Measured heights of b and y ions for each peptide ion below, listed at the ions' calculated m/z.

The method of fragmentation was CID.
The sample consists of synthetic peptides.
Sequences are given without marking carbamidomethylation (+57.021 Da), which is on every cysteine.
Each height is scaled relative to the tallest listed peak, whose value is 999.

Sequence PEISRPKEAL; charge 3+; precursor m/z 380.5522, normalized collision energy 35
#1 132.102,129 = y_1
#2 203.139,59 = y_2
#3 227.103,306 = b_2
#4 292.164,153 = b_5²⁺
#5 332.182,12 = y_3
#6 340.187,47 = b_3
#7 357.219,59 = y_6²⁺
#8 400.735,153 = y_7²⁺
#9 404.737,106 = b_7²⁺
#10 427.219,12 = b_4
#11 457.277,999 = y_8²⁺
#12 460.277,165 = y_4
#13 469.259,200 = b_8²⁺
#14 504.777,470 = b_9²⁺
#15 521.798,835 = y_9²⁺
#16 557.329,82 = y_5
#17 583.320,35 = b_5
#18 800.462,47 = y_7

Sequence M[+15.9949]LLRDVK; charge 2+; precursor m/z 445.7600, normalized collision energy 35
#1 147.113,60 = y_1
#2 246.181,559 = y_2
#3 630.393,30 = y_5
#4 645.339,999 = b_5
#5 744.407,100 = b_6

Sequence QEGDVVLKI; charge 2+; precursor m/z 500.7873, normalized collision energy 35
#1 258.108,105 = b_2
#2 260.197,810 = y_2
#3 286.213,42 = y_5²⁺
#4 315.130,21 = b_3
#5 343.726,21 = y_6²⁺
#6 372.237,53 = y_7²⁺
#7 373.281,789 = y_3
#8 430.157,53 = b_4
#9 435.240,347 = b_8²⁺
#10 436.758,63 = y_8²⁺
#11 472.349,999 = y_4
#12 529.225,32 = b_5
#13 571.418,294 = y_5
#14 628.294,95 = b_6
#15 686.445,53 = y_6
#16 741.378,294 = b_7
#17 743.466,484 = y_7
#18 869.473,84 = b_8
#19 872.509,11 = y_8

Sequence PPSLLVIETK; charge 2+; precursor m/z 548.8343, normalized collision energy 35
#1 195.113,40 = b_2
#2 248.160,519 = y_2
#3 282.145,40 = b_3
#4 377.203,70 = y_3
#5 395.229,80 = b_4
#6 451.781,20 = y_8²⁺
#7 490.287,160 = y_4
#8 500.308,999 = y_9²⁺
#9 508.313,120 = b_5
#10 589.356,200 = y_5
#11 607.381,210 = b_6
#12 702.440,240 = y_6
#13 720.465,180 = b_7
#14 815.524,120 = y_7
#15 849.508,909 = b_8
#16 902.556,290 = y_8
#17 950.556,80 = b_9
#18 999.608,450 = y_9